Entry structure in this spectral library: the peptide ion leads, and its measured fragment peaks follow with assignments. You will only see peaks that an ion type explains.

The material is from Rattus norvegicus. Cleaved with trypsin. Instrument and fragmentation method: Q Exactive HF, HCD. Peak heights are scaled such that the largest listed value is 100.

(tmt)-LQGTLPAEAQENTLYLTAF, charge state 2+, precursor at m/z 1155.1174
mass=136.076, height=8.0 <immonium Y>; mass=173.091, height=7.9 <int TA>; mass=197.129, height=3.2 <int TL-H2O>;
mass=200.103, height=4.0 <int AQ>; mass=215.139, height=7.1 <int TL>; mass=216.097, height=10.4 <int NT>;
mass=230.170, height=3.0 <whole tag>; mass=237.124, height=5.1 <y2>; mass=249.160, height=5.5 <int LY-CO>;
mass=258.108, height=4.1 <int QE>; mass=277.154, height=10.7 <int LY>; mass=298.140, height=7.7 <int PAE>;
mass=327.129, height=11.4 <int ENT-H2O>; mass=329.147, height=4.4 <int EAQ>; mass=338.171, height=3.4 <y3>;
mass=343.254, height=4.3 <b1>; mass=345.142, height=4.1 <int ENT>; mass=360.194, height=8.2 <int TLY-H2O>;
mass=369.178, height=4.0 <int PAEA>; mass=378.202, height=7.9 <int TLY>; mass=471.314, height=5.9 <b2>;
mass=497.239, height=7.8 <int PAEAQ>; mass=626.277, height=6.1 <int PAEAQE>; mass=629.385, height=17.5 <b4>;
mass=714.473, height=4.4 <a5>; mass=724.458, height=4.6 <b5-H2O>; mass=742.468, height=100.0 <b5>;
mass=910.559, height=17.2 <b7>; mass=1039.601, height=30.7 <b8>; mass=1110.636, height=26.0 <b9>;
mass=1238.698, height=24.8 <b10>; mass=1367.741, height=15.4 <b11>; mass=1481.770, height=5.6 <b12>
Confidence: 0.99

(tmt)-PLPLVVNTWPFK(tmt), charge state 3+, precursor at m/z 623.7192
mass=120.081, height=28.5 <immonium F>; mass=159.092, height=51.5 <immonium W>; mass=188.105, height=2.7 <int NT-CO>;
mass=198.089, height=4.6 <int NT-H2O>; mass=214.119, height=3.1 <int VN>; mass=216.097, height=7.1 <int NT>;
mass=230.170, height=19.5 <whole tag>; mass=297.155, height=5.2 <int VNT-H2O>; mass=310.702, height=10.6 <y3²⁺>;
mass=315.168, height=4.7 <int VNT>; mass=376.276, height=40.0 <y1>; mass=440.307, height=14.0 <b2>;
mass=523.346, height=20.2 <y2>; mass=620.398, height=100.0 <y3>; mass=650.451, height=17.8 <b4>;
mass=721.518, height=3.0 <a5>; mass=749.515, height=39.8 <b5>; mass=806.472, height=4.7 <y4>;
mass=848.582, height=17.8 <b6>; mass=962.619, height=7.1 <b7>; mass=1045.659, height=9.6 <b8-H2O>;
mass=1063.664, height=9.0 <b8>
Confidence: 0.99

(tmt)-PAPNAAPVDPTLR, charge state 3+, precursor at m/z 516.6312
mass=158.093, height=9.0 <y1-NH3>; mass=175.119, height=27.2 <y1>; mass=230.171, height=92.7 <whole tag>;
mass=398.263, height=41.4 <b2>; mass=486.305, height=100.0 <y4>; mass=601.334, height=14.5 <y5>;
mass=609.358, height=79.3 <b4>; mass=652.400, height=21.5 <a5>; mass=680.394, height=49.9 <b5>;
mass=700.403, height=12.2 <y6>; mass=751.435, height=24.3 <b6>; mass=797.452, height=68.2 <y7>
Confidence: 0.99

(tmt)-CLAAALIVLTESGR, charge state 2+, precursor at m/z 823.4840
mass=175.120, height=81.2 <y1>; mass=230.171, height=100.0 <whole tag>; mass=319.173, height=61.9 <y3>;
mass=333.180, height=81.5 <b1>; mass=418.269, height=28.2 <a2>; mass=446.266, height=70.2 <b2>;
mass=517.304, height=59.8 <b3>; mass=588.339, height=76.6 <b4>; mass=659.378, height=75.4 <b5>;
mass=662.353, height=26.2 <y6>; mass=761.425, height=35.5 <y7>; mass=772.463, height=85.4 <b6>;
mass=814.482, height=17.9 <precursor-H2O²⁺>; mass=814.980, height=32.0 <precursor-NH3²⁺>; mass=874.505, height=31.7 <y8>;
mass=885.548, height=67.3 <b7>; mass=984.615, height=34.9 <b8>; mass=987.585, height=48.9 <y9>;
mass=1058.630, height=29.2 <y10>; mass=1059.629, height=32.1 <y10 isotope>; mass=1129.660, height=57.7 <y11>;
mass=1200.697, height=46.1 <y12>; mass=1313.790, height=23.2 <y13>
Confidence: 0.99